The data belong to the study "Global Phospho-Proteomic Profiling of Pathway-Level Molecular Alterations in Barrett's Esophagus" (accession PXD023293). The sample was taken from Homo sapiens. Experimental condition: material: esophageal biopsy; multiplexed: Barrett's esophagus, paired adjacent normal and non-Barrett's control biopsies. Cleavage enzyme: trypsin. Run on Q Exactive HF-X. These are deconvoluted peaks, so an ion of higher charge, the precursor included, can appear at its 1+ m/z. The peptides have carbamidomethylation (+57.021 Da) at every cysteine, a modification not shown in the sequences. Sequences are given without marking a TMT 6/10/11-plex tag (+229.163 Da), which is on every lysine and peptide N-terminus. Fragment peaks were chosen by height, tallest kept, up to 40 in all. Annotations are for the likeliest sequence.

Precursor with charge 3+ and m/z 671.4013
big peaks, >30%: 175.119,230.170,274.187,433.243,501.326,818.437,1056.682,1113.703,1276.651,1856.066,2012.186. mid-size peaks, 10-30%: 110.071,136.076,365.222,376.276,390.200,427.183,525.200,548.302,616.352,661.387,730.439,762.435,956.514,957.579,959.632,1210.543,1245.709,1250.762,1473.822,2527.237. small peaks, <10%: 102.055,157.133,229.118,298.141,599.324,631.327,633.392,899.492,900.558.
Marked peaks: 102.055 imm E, 110.071 imm H, 230.170 cleaved tag, 376.276 y1, 548.302 b4, 631.327 b11-H2O(2+), 633.392 a5, 661.387 b5, 762.435 b6, 899.492 b7, 956.514 b8, 959.632 y4, 1056.682 y5, 1113.703 y6, 1250.762 y7, 2012.186 precursor
Proposed peptide: GFGGITHGPPEKK - very high, 99%
Modifications: only the fixed ones
Formula: C84[13C]12H153N20[15N]3O23
Monoisotopic mass: 2011.1823 Da
Intensity explained: 40%
Backbone bonds with an ion: 7 of 12
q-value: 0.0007
Protein: Very long-chain specific acyl-CoA dehydrogenase, mitochondrial (ACADVL, P49748)
Organism: Homo sapiens